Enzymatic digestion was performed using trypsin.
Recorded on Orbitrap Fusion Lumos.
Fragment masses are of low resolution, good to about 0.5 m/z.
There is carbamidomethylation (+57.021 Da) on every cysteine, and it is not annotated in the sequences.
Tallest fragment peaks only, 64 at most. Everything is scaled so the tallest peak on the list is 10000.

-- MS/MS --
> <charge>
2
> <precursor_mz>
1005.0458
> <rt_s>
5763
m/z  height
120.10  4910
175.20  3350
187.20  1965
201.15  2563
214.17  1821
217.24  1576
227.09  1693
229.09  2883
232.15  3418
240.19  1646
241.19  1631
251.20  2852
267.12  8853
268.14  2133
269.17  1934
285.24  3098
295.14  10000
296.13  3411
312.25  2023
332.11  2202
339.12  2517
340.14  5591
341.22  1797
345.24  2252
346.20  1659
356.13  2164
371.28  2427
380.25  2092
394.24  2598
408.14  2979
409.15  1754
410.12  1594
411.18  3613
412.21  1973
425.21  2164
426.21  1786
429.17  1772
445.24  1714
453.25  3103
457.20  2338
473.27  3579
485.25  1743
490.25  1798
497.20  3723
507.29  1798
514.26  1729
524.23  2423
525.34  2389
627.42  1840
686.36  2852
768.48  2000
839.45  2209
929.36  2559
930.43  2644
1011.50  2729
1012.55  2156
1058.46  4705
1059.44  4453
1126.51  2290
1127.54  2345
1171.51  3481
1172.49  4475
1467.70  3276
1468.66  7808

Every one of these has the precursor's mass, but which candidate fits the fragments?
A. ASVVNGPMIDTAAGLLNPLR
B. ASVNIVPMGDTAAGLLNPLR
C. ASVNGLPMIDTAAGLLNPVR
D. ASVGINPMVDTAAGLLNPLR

Answer: C
Totals of matched b and y ions: 2 for A, 2 for B, 10 for C and 3 for D.

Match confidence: high, 99%
Peak identities: 175.20 -> y1; 371.28 -> y3; 485.25 -> y4; 768.48 -> y7; 839.45 -> y8; 1011.50 -> y10; 1126.51 -> y11; 1467.70 -> y14; 429.17 -> b5; 240.19 -> b3-H2O; 411.18 -> b5-H2O; 524.23 -> b6-H2O; 514.26 -> a6; 1012.55 -> y10 iso1